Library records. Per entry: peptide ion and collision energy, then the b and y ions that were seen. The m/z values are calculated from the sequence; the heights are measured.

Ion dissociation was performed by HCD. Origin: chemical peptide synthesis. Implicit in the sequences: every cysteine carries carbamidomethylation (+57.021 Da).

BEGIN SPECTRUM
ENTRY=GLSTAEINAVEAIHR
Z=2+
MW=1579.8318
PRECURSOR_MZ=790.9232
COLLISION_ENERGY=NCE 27
171.113 <80> (b2)
175.119 <160> (y1)
258.145 <70> (b3)
312.178 <320> (y2)
359.193 <30> (b4)
425.262 <140> (y3)
430.230 <90> (b5)
455.249 <20> (y8 2+)
496.299 <230> (y4)
511.791 <30> (y9 2+)
559.272 <190> (b6)
576.312 <60> (y10 2+)
611.831 <90> (y11 2+)
625.342 <400> (y5)
662.354 <190> (y12 2+)
672.356 <120> (b7)
705.870 <330> (y13 2+)
724.410 <370> (y6)
786.399 <40> (b8)
795.447 <370> (y7)
857.436 <70> (b9)
909.490 <999> (y8)
956.505 <50> (b10)
1022.574 <589> (y9)
1085.547 <30> (b11)
1151.617 <539> (y10)
1156.584 <30> (b12)
1222.654 <260> (y11)
1269.668 <30> (b13)
1323.702 <60> (y12)
1406.727 <60> (b14)
1410.734 <60> (y13)
END SPECTRUM

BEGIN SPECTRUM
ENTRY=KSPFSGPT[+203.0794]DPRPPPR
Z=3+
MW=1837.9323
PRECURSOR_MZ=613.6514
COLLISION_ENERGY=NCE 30
216.134 <30> (b2)
360.219 <999> (y6 2+)
466.277 <50> (y4)
618.323 <20> (y9 2+)
646.833 <30> (y10 2+)
690.349 <60> (y11 2+)
719.431 <120> (y6)
763.884 <30> (y12 2+)
812.410 <120> (y13 2+)
855.926 <50> (y14 2+)
1120.516 <110> (b9)
END SPECTRUM

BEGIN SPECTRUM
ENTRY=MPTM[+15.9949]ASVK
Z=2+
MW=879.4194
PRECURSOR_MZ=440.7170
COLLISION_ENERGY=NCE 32
147.113 <190> (y1)
246.181 <40> (y2)
330.148 <30> (b3)
333.213 <110> (y3)
375.197 <999> (y7 2+)
404.250 <140> (y4)
551.286 <190> (y5)
652.333 <529> (y6)
749.386 <709> (y7)
END SPECTRUM

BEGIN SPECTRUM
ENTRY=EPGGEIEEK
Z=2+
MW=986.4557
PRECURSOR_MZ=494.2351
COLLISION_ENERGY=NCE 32
147.113 <259> (y1)
276.155 <469> (y2)
341.146 <37> (b4)
352.677 <37> (y6 2+)
381.187 <25> (y7 2+)
405.198 <382> (y3)
429.714 <333> (y8 2+)
518.282 <654> (y4)
583.272 <12> (b6)
647.325 <222> (y5)
704.346 <148> (y6)
761.368 <999> (y7)
858.420 <25> (y8)
END SPECTRUM

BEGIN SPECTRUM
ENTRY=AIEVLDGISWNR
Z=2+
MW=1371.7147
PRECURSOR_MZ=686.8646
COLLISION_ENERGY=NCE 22
185.128 <409> (b2)
289.162 <91> (y2)
314.171 <590> (b3)
413.239 <636> (b4)
475.241 <227> (y3)
526.324 <272> (b5)
562.273 <818> (y4)
594.804 <227> (y10 2+)
641.350 <182> (b6)
675.357 <136> (y5)
698.372 <182> (b7)
732.379 <545> (y6)
811.456 <272> (b8)
847.406 <999> (y7)
898.488 <91> (b9)
960.490 <954> (y8)
1059.558 <500> (y9)
1188.601 <454> (y10)
END SPECTRUM

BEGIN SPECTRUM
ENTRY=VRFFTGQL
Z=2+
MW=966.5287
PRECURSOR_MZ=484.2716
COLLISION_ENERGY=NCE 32
132.102 <999> (y1)
256.177 <200> (b2)
317.182 <80> (y3)
354.695 <140> (b6 2+)
403.245 <130> (b3)
550.314 <470> (b4)
651.361 <759> (b5)
708.383 <969> (b6)
836.441 <879> (b7)
END SPECTRUM

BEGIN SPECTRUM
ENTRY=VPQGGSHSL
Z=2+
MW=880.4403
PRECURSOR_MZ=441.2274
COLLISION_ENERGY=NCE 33
110.071 <70> (imm. H)
132.102 <50> (y1)
197.128 <100> (b2)
219.134 <190> (y2)
325.187 <20> (b3)
332.164 <40> (b7 2+)
343.167 <30> (y7 2+)
356.193 <100> (y3)
375.680 <20> (b8 2+)
391.693 <999> (y8 2+)
443.225 <20> (y4)
500.246 <40> (y5)
557.268 <430> (y6)
685.326 <200> (y7)
782.379 <160> (y8)
END SPECTRUM

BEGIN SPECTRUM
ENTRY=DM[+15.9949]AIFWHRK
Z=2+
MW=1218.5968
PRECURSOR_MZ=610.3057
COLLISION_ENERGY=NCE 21
147.113 <50> (y1)
263.070 <160> (b2)
303.214 <180> (y2)
334.107 <370> (b3)
440.273 <200> (y3)
447.191 <240> (b4)
479.275 <160> (y7 2+)
537.253 <180> (b8 2+)
552.792 <999> (y8 2+)
594.259 <70> (b5)
626.352 <270> (y4)
773.421 <769> (y5)
886.505 <140> (y6)
917.397 <70> (b7)
957.542 <170> (y7)
END SPECTRUM

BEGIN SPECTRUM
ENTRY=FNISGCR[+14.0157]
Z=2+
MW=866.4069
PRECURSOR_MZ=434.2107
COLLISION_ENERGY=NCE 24
189.135 <30> (y1)
262.119 <809> (b2)
303.655 <40> (y5 2+)
349.165 <20> (y2)
360.677 <10> (y6 2+)
375.203 <70> (b3)
406.187 <430> (y3)
462.235 <20> (b4)
493.219 <999> (y4)
606.303 <749> (y5)
720.346 <190> (y6)
END SPECTRUM

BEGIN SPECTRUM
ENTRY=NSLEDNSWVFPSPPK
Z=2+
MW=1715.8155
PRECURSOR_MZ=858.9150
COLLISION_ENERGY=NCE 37
147.113 <40> (y1)
202.082 <170> (b2)
244.166 <200> (y2)
315.166 <140> (b3)
341.218 <999> (y3)
428.250 <100> (y4)
444.209 <20> (b4)
525.303 <340> (y5)
559.236 <30> (b5)
672.372 <260> (y6)
760.311 <10> (b7)
771.440 <80> (y7)
957.519 <60> (y8)
1044.551 <40> (y9)
1158.594 <30> (y10)
1273.621 <40> (y11)
1402.664 <30> (y12)
END SPECTRUM

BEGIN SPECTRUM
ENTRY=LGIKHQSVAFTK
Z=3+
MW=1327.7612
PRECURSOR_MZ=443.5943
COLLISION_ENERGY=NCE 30
147.113 <350> (y1)
171.113 <200> (b2)
248.160 <220> (y2)
284.197 <40> (b3)
339.208 <60> (b6 2+)
382.724 <100> (b7 2+)
395.229 <130> (y3)
432.259 <50> (b8 2+)
459.246 <320> (y8 2+)
466.266 <230> (y4)
467.777 <90> (b9 2+)
523.293 <270> (y9 2+)
549.351 <20> (b5)
565.334 <260> (y5)
579.835 <150> (y10 2+)
608.346 <999> (y11 2+)
652.366 <230> (y6)
780.425 <140> (y7)
917.484 <270> (y8)
934.547 <30> (b9)
1045.579 <10> (y9)
END SPECTRUM